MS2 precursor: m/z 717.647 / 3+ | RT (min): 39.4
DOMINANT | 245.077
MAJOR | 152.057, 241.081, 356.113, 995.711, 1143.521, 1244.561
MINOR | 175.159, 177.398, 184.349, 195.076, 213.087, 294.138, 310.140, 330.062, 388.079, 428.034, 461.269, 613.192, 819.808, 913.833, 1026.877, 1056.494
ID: EEDELGYATSTDYDETGKK [0.60]
Observed mass: 2149.919 Da
Fragment ions: 241.081 is b2-H2O, 356.113 is b3-H2O, 1056.494 is y9, 1143.521 is y10, 1244.561 is y11

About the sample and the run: Experimental condition: organism: Bacillus sp. Digestion of the proteins employed trypsin.